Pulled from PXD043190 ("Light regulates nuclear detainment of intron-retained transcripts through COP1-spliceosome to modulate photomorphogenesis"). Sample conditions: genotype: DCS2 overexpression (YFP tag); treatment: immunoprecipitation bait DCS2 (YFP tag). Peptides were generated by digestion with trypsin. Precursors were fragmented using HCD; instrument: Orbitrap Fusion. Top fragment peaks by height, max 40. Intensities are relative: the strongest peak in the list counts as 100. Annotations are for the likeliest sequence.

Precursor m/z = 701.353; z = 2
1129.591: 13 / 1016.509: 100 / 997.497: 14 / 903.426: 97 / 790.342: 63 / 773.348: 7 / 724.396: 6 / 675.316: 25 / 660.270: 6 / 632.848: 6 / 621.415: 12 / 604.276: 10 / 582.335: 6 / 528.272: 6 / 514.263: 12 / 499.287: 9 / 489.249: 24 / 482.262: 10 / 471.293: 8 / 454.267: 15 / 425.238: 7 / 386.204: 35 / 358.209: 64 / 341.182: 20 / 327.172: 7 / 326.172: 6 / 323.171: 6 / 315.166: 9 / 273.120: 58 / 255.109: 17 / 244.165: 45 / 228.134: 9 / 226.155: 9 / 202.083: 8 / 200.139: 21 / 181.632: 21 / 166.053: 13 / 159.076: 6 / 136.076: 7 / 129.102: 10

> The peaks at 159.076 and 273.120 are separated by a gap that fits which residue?
Observed 114.044, residue mass 114.043, matched to asparagine (N).

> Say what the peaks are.
244.165 is y2 | 358.209 is y3 | 489.249 is y4 | 604.276 is y5 | 675.316 is y6 | 790.342 is y7 | 903.426 is y8 | 1016.509 is y9 | 1129.591 is y10 | 159.076 is b2 | 273.120 is b3 | 386.204 is b4 | 499.287 is b5 | 129.102 is y1-H2O | 226.155 is y2-H2O | 341.182 is y3-NH3 | 255.109 is b3-H2O | 482.262 is b5-NH3 | 471.293 is a5 | 200.139 is internal-NI-CO | 202.083 is internal-SN | 228.134 is internal-NI | 315.166 is internal-SNI

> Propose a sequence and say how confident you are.
ASNILLDADMNPK
Reliability: high, 99%

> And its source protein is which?
Putative cysteine-rich receptor-like protein kinase 30 (CRK30, Q9LDT0), residues 477 to 489; it is shared, with other genes numbering 42.

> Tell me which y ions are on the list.
y2, y3, y4, y5, y6, y7, y8, y9 and y10.